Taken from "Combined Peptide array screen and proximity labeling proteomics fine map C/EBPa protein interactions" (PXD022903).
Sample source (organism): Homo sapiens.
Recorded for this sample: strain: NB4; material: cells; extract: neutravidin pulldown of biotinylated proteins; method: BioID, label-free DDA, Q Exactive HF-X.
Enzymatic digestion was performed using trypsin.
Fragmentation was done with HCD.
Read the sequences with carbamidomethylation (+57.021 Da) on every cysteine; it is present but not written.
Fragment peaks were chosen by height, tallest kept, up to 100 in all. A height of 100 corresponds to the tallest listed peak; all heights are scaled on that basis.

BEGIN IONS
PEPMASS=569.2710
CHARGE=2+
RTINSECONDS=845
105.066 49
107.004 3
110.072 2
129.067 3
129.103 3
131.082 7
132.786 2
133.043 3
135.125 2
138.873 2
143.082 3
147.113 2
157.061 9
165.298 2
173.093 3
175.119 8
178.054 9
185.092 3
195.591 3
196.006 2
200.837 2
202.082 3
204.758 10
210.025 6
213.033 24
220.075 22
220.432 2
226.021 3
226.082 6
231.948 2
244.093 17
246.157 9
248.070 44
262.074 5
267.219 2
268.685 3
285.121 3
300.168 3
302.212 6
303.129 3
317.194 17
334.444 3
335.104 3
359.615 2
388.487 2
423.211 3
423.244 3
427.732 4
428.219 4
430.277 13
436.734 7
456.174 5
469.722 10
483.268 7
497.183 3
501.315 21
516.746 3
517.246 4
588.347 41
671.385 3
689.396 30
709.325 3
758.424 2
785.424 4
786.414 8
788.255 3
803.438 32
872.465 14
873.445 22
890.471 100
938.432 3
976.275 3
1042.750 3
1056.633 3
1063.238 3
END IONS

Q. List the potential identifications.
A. SCSNTSALAAR (prob. 99%)

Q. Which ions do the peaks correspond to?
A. 890.471 -> y9, 248.070 -> b2, 588.347 -> y6, 803.438 -> y8, 689.396 -> y7, 873.445 -> y9-NH3, 220.075 -> a2, 501.315 -> y5, 317.194 -> y3, 872.465 -> y9-H2O, 430.277 -> y4, 246.157 -> y2, 175.119 -> y1, 786.414 -> y8-NH3, 436.734 -> y9-H2O 2+, 785.424 -> y8-H2O, 517.246 -> y10-NH3 2+, 516.746 -> y10-H2O 2+, 671.385 -> y7-H2O, 202.082 -> int SN, 143.082 -> int AA, 133.043 -> imm. C(cam), 285.121 -> int SNT-H2O, 303.129 -> int SNT, 300.168 -> y3-NH3, 335.104 -> b3